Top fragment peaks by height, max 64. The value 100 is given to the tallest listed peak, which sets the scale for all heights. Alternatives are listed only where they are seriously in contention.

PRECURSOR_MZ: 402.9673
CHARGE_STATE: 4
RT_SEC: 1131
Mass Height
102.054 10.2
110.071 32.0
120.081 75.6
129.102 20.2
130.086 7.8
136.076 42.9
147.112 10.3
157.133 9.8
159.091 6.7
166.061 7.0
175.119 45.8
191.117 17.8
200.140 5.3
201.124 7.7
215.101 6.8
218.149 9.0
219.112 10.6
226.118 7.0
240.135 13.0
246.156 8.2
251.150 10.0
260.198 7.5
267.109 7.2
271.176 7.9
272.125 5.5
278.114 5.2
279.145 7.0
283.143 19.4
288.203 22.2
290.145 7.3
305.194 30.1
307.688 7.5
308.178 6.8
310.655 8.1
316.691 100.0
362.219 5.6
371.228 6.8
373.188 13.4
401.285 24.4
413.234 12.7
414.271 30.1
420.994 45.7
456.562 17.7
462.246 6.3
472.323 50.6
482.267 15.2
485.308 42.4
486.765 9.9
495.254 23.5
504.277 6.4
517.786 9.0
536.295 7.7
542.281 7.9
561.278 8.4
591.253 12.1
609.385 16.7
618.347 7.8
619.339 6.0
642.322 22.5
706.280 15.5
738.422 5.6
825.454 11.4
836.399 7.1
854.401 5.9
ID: KIHEEFSEHALLR (0.99)
Organism: Homo sapiens
Ion assignments: E immonium 102.054, H immonium 110.071, F immonium 120.081, y1 175.119, y2-NH3 271.176, y2 288.203, y5++ 305.194, b5-NH3++ 310.655, b3-NH3 362.219, y3 401.285, y7++ 413.234, y11+++ 456.562, y4 472.323, y8++ 486.765, y9-H2O++ 542.281, y5 609.385, y6 738.422, y7 825.454, b7-NH3 854.401

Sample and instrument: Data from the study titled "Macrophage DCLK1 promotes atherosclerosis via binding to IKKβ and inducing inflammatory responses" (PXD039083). Sample origin: Homo sapiens. The sample: strain: HEK293T; material: cell lysate immunoprecipitate; genotype: Flag-DCLK1 overexpression; extract: co-immunoprecipitation. Proteins were digested with trypsin. Instrument used: Q Exactive Plus. Fragmentation used: HCD.